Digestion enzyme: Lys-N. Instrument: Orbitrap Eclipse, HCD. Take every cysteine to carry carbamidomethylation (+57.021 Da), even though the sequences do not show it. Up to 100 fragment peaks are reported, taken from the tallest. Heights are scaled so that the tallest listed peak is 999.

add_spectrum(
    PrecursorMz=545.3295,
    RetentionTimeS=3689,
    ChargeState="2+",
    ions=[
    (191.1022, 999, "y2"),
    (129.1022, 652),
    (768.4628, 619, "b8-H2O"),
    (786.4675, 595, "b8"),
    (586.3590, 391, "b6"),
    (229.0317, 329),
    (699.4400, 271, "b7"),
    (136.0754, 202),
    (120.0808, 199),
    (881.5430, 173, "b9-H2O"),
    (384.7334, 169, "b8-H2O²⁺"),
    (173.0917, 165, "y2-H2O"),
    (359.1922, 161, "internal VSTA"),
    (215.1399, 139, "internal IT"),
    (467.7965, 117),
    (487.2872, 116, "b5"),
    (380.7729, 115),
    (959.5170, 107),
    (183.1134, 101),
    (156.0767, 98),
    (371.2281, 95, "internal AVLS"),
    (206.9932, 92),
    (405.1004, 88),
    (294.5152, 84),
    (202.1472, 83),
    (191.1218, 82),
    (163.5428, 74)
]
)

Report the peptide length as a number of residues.
11 amino acid residues.

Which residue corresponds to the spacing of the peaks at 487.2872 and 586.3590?
The spacing of 99.0718 matches valine (V), whose residue mass is 99.0684.

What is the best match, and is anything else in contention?
KVSTAVLSITA (99%)

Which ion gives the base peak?
m/z 191.1022 is labelled y2, which refers to the last 2 residues (TA), charge 1+.

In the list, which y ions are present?
y2.

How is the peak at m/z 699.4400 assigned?
At m/z 699.4400: b7, corresponding to the first 7 residues (KVSTAVL), charge 1+.